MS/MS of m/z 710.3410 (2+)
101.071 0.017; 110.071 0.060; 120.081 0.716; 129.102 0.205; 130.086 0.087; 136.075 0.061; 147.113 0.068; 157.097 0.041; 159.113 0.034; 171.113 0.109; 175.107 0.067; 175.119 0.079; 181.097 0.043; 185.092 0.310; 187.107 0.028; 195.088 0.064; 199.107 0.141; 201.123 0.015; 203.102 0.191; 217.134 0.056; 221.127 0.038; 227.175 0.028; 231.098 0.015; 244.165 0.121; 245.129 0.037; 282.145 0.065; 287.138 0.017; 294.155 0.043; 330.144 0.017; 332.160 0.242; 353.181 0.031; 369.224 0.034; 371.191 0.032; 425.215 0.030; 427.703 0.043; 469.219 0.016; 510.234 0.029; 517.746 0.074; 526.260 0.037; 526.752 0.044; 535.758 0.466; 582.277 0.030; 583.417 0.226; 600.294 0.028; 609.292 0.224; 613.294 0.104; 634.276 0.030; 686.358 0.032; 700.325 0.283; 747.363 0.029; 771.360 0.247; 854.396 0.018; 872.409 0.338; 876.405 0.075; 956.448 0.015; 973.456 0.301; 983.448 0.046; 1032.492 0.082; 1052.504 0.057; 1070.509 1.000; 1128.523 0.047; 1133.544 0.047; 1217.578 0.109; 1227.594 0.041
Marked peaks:
* 175.119 = y1
* 425.215 = y3
* 526.260 = y4
* 613.294 = y5
* 700.325 = y6
* 771.360 = y7
* 872.409 = y8
* 973.456 = y9
* 1070.509 = y10
* 535.758 = y10^2
* 1217.578 = y11
* 609.292 = y11^2
* 203.102 = b2
* 854.396 = y8-H2O
* 427.703 = y8-H2O^2
* 1052.504 = y10-H2O
* 526.752 = y10-H2O^2
* 185.092 = b2-H2O
* 332.160 = b3-H2O
* 876.405 = b9-H2O
* 175.107 = a2
* 171.113 = int(PT-CO)
* 181.097 = int(PT-H2O)
* 199.107 = int(PT)
* 217.134 = int(FP-CO)
* 245.129 = int(FP)
* 371.191 = int(PTTA)
* 120.081 = imm(F)
* 136.075 = imm(Y)
Sequence: TTFPTTASSTSYR (99%)
PTMs: none
Calculated monoisotopic mass: 1418.6678 Da
Matched intensity: 75%
Precursor neutral mass: 1418.667 Da
Order not fixed by the main ion series: S11-Y12

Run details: This one is from Nasonia vitripennis. Digestion was done with trypsin. Data acquired on Q Exactive HF.